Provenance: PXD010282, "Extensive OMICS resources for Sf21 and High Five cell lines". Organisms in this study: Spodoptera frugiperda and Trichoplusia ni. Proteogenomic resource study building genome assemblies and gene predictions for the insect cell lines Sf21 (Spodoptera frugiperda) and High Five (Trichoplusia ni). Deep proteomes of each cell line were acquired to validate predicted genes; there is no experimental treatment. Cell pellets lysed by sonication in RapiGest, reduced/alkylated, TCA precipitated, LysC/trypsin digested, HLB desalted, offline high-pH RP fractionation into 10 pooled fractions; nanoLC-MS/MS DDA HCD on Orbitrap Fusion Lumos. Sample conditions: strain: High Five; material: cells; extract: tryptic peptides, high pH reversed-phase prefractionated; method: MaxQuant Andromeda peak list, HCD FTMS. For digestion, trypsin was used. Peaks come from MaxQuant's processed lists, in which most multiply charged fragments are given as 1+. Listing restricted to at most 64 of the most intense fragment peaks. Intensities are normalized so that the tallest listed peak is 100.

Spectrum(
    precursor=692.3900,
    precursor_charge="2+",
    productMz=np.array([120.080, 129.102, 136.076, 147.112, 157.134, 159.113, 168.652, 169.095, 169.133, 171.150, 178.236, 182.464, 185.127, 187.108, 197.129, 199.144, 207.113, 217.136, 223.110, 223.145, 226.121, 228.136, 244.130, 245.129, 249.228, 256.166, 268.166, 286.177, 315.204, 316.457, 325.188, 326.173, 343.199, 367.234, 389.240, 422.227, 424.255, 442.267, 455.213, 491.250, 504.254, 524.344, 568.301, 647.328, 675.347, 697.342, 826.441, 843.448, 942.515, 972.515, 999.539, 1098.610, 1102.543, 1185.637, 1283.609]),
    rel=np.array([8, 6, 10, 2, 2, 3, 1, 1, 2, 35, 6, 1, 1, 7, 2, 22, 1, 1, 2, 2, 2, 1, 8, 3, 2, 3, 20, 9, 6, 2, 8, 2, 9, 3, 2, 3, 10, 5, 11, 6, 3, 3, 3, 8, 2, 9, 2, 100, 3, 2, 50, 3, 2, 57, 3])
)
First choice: VVSVGVPVEELEK (confident)
PTMs: none; Calculated mass: 1382.7657 Da; Mass error: -0.2 ppm; Explained intensity: 83%; Bonds covered: 8 of 12; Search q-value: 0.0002; Protein match: Alanine--tRNA ligase (LOC113501557, A0A7E5WDQ2); Position in protein: 696-708; Taxon: Trichoplusia ni; Order not fixed by the main ion series: P7-V8, L11-E12
Peaks accounted for: 129.102 (y1-H2O), 147.112 (y1), 159.113 (int(VS-CO)), 169.095 (int(VS-H2O)), 169.133 (int(VP-CO)), 171.150 (a2), 187.108 (int(VS)), 197.129 (int(VP)), 199.144 (b2), 244.130 (int(SVG)), 256.166 (int(VGV)), 268.166 (b3-H2O), 286.177 (b3), 326.173 (int(PVE)), 343.199 (int(VSVG)), 367.234 (b4-H2O), 389.240 (y3), 422.227 (y7(2+)), 424.255 (b5-H2O), 442.267 (b5), 455.213 (int(PVEE)), 568.301 (int(PVEEL)), 647.328 (y5), 697.342 (int(PVEELE)), 843.448 (y7), 942.515 (y8), 999.539 (y9), 1098.610 (y10), 1185.637 (y11)